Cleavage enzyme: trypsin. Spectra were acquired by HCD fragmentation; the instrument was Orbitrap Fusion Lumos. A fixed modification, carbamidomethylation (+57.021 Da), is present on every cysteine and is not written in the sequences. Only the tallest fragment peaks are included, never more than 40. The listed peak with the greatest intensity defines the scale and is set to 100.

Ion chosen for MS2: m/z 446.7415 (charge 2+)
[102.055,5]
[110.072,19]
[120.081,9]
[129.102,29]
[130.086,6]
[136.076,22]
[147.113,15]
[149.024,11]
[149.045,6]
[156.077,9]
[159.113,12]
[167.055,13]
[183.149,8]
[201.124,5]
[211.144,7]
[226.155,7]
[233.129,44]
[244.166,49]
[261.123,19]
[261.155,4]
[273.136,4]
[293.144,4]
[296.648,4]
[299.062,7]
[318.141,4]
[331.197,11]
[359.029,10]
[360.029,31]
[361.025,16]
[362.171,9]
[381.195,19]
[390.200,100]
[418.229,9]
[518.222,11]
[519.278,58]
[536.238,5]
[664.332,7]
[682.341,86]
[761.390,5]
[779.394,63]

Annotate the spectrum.
129.102 y1-H2O, 130.086 y1-NH3, 136.076 Imm-Y, 147.113 y1, 183.149 a2, 211.144 b2, 226.155 y2-H2O, 233.129 int. PY-CO, 244.166 y2, 261.123 int. PY, 331.197 y3, 362.171 int. PYT, 381.195 y7-H2O 2+, 390.200 y7 2+, 418.229 y4, 519.278 y5, 536.238 int. PYTSS, 664.332 y6-H2O, 682.341 y6, 761.390 y7-H2O, 779.394 y7

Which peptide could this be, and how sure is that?
IPYTSSPK
Match confidence: 99%
Other possibilities: nothing close

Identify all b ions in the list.
b2.